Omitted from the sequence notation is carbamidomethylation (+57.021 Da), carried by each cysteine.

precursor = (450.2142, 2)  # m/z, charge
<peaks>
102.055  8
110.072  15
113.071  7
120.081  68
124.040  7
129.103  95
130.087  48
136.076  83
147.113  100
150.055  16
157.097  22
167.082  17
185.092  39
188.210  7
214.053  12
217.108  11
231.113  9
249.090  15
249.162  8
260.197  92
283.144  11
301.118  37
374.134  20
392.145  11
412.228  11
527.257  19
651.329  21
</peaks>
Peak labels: {"immonium E": 102.06, "immonium F": 120.08, "y(1)-H2O+": 129.10, "y(1)-NH3+": 130.09, "y(1)+": 147.11, "b(2)-CH4SO+": 185.09, "b(2)+": 249.09, "y(2)+": 260.20, "internal-EFD-H2O": 374.13, "internal-EFD": 392.15, "y(5)+": 651.33}
Top hit: TM[+15.9949]EFDIK (good, 95%)
PTMs: oxidation on M2 | Calculated monoisotopic mass: 898.4106 Da | Mass error: +3.6 ppm | Matched intensity: 64% | Cleavages seen: 3 of 6 | Source protein: DUF1565 domain-containing protein (TPE_2561, S6A218) | Protein positions: 126-132 | Order not shown by the fragments: T1-M2, E3-D5

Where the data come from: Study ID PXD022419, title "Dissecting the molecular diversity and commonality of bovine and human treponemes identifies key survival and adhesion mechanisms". Proteolysis was carried out with trypsin. Source instrument: Q Exactive.